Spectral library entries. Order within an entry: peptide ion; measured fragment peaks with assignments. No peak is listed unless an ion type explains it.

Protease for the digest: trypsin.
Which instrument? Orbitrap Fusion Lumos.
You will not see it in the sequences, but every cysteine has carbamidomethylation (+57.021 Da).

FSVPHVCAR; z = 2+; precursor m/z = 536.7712
110.071	1 [Imm-H]
120.081	5 [Imm-F]
175.118	2 [y1+]
207.110	4 [a2+]
217.097	6 [b2-H2O+]
235.110	8 [b2+]
316.165	4 [b3-H2O+]
334.188	1 [int. VPH]
406.185	5 [y3+]
505.254	14 [y4+]
642.312	31 [y5+]
722.342	3 [y6-NH3+]
739.365	100 [y6+]
838.435	5 [y7+]
925.466	3 [y8+]
Estimated probability: 99%

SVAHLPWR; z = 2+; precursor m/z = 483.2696
110.071	19 [Imm-H]
159.113	46 [a2+]
175.119	23 [y1+]
187.107	21 [b2+]
303.171	7 [b6++]
322.186	11 [int. AHL]
395.202	21 [b4+]
441.224	8 [y3-NH3+]
458.250	85 [y3+]
508.286	10 [b5+]
571.334	63 [y4+]
708.393	80 [y5+]
779.430	100 [y6+]
965.527	41 [parent+]
Estimated probability: 99%

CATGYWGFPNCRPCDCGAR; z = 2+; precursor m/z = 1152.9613
133.042	7 [a1+]
159.091	7 [Imm-W]
175.119	22 [y1+]
204.079	8 [a2+]
232.074	9 [b2+]
246.154	5 [y2+]
289.094	4 [int. CGA]
303.177	6 [y3+]
315.109	4 [b3-H2O+]
333.121	9 [b3+]
372.132	8 [b4-H2O+]
390.143	4 [b4+]
407.167	4 [int. GYW]
446.181	6 [y4-NH3+]
463.206	100 [y4+]
525.211	12 [a5+]
553.212	6 [b5+]
681.771	9 [y11++]
796.304	5 [b7+]
835.317	36 [y7+]
876.854	4 [y14++]
1144.454	16 [parent-NH3++]
1345.520	45 [y11-NH3+]
1470.614	8 [b12+]
1549.604	18 [y13-NH3+]
1566.644	6 [y13+]
1842.698	6 [b15+]
Estimated probability: 99%

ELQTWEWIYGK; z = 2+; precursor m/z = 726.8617
101.071	29 [Imm-Q]
129.102	22 [y1-H2O+]
147.113	20 [y1+]
159.091	20 [Imm-W]
204.134	54 [y2+]
215.138	83 [a2+]
225.122	24 [b2-H2O+]
242.150	15 [int. LQ]
316.127	28 [int. WE]
353.180	29 [b3-H2O+]
367.196	100 [y3+]
417.175	19 [int. TWE]
454.231	14 [b4-H2O+]
480.282	29 [y4+]
502.207	19 [int. WEW]
666.356	46 [y5+]
795.403	36 [y6+]
981.480	36 [y7+]
1069.503	17 [b8-NH3+]
1082.529	26 [y8+]
Estimated probability: 99%